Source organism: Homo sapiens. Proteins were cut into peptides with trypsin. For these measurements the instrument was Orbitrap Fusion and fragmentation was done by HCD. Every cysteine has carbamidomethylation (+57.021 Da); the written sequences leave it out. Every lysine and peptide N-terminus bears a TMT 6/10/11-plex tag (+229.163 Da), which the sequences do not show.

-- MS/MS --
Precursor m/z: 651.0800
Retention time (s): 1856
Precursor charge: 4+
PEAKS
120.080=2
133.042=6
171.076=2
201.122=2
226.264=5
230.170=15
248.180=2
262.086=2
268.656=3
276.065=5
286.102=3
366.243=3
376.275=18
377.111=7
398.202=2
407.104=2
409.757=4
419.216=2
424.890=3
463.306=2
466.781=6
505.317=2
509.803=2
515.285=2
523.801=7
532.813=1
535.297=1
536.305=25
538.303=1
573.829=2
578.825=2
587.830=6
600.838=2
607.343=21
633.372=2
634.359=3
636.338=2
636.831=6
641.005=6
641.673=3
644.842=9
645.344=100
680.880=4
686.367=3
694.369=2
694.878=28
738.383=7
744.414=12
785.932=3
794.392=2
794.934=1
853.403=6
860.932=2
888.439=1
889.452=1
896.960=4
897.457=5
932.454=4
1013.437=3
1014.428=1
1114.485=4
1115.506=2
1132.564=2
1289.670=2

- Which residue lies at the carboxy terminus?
  K (lysine).

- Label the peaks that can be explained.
  * 376.275 = y1
* 536.305 = y2
* 268.656 = y2^2
* 607.343 = y3
* 738.383 = y4
* 853.403 = y5
* 1013.437 = y6
* 1114.485 = y7
* 366.243 = b3^2
* 409.757 = b4^2
* 466.781 = b5^2
* 523.801 = b6^2
* 587.830 = b7^2
* 1289.670 = b8
* 645.344 = b8^2
* 694.878 = b9^2
* 744.414 = b10^2
* 794.934 = b11^2
* 515.285 = b6-NH3^2
* 578.825 = b7-H2O^2
* 636.338 = b8-H2O^2
* 636.831 = b8-NH3^2
* 686.367 = b9-NH3^2
* 785.932 = b11-H2O^2
* 201.122 = internal VT
* 262.086 = internal TC
* 276.065 = internal CD
* 377.111 = internal TCD
* 407.104 = internal CDM
* 133.042 = imm(C(cam))
* 230.170 = cleaved tag

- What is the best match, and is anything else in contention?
  KGSSNNQDVVTCDMACK
Match probability: 0.99
Other contenders: none found